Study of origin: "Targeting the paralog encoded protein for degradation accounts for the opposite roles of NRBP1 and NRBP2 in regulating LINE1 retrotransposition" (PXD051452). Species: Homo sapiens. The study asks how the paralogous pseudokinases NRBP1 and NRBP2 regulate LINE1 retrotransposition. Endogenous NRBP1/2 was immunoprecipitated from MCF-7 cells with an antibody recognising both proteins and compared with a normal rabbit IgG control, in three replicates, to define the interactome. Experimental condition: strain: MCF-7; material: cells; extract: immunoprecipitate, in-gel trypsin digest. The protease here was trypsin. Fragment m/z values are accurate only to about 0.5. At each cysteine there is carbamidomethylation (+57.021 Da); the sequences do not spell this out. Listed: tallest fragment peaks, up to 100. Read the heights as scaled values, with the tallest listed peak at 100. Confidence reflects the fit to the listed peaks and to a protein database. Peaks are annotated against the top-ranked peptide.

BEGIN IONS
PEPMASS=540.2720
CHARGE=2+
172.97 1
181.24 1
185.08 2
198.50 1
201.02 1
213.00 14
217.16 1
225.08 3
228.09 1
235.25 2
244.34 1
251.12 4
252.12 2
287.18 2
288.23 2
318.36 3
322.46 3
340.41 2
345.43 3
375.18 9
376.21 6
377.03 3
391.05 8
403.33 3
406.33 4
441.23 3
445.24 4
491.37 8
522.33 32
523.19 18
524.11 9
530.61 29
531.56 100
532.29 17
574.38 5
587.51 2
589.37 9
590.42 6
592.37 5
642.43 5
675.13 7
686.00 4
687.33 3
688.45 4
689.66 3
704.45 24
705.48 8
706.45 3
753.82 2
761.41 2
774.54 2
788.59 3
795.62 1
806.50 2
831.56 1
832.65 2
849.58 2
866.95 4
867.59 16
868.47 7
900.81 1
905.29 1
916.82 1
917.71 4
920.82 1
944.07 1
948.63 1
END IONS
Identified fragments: 288.23 is y_2 +LR, 375.18 is y_3 +S, 589.37 is y_5 +TL, 704.45 is y_6 +D, 867.59 is y_7 +Y, 213.00 is b_2 +(+26)-AD, 491.37 is b_4 +YD, 592.37 is b_5 +T, 574.38 is b_5-H2O, 774.54 is b_7-H2O, 185.08 is a_2, 531.56 is parent-H2O²⁺, 868.47 is y_7 isotope
Proposed peptide: (+26)-ADYDTLSLR, probability 85%; alternatively another sequence or form, probability 15%
PTMs: an acetaldehyde adduct on the N-terminus | Monoisotopic mass: 1078.5295 Da | Intensity explained: 46% | Backbone bonds with an ion: 6 of 8 | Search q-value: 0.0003 | Protein: Plakophilin-3 (PKP3, Q9Y446) | Residues: 174-182 | Protein's organism: Homo sapiens